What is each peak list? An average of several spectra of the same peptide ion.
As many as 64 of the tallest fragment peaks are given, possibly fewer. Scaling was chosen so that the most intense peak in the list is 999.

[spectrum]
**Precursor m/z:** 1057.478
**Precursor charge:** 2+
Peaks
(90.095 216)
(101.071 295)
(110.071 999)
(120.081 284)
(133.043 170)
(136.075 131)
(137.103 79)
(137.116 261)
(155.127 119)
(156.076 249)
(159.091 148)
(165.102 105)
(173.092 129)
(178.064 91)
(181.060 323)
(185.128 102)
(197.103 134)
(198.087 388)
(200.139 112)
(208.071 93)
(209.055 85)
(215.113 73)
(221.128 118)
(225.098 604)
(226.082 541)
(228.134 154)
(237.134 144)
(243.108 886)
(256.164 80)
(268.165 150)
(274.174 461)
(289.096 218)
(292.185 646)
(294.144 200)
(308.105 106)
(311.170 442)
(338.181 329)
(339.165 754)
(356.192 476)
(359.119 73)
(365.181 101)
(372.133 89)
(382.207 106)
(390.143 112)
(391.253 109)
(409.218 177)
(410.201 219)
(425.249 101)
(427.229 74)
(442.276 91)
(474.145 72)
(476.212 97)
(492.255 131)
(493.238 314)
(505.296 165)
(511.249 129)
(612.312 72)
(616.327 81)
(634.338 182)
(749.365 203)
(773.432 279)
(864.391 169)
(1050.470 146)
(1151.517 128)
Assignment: QNLATFC[+57.0215]QTWDDENVHK[+8.0142] 99%
Mods: carbamidomethylation on C7 and a heavy SILAC label on K17
Calculated mass: 2112.9415 Da
Backbone bonds with an ion: 12 of 16
Matched peaks: 155.13 = y1, 292.19 = y2, 391.25 = y3, 505.30 = y4, 634.34 = y5, 749.37 = y6, 864.39 = y7, 1050.47 = y8, 1151.52 = y9, 243.11 = b2, 356.19 = b3, 427.23 = b4, 137.12 = y1-H2O, 274.17 = y2-H2O, 616.33 = y5-H2O, 225.10 = b2-H2O, 226.08 = b2-NH3, 338.18 = b3-H2O, 339.17 = b3-NH3, 409.22 = b4-H2O, 410.20 = b4-NH3, 511.25 = b5-NH3, 101.07 = a1, 215.11 = a2, 173.09 = internal-AT, 185.13 = internal-LA, 200.14 = internal-NL-CO, 228.13 = internal-NL, 237.13 = internal-VH, 289.10 = internal-C[+57.0215]Q, 308.11 = internal-FC[+57.0215], 359.12 = internal-DEN, 372.13 = internal-C[+57.0215]QT-H2O, 390.14 = internal-C[+57.0215]QT, 474.15 = internal-DDEN, 110.07 = imm(H), 120.08 = imm(F), 133.04 = imm(C(cam)), 159.09 = imm(W)

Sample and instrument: Sample: Escherichia coli. The peptide ions were fragmented by HCD.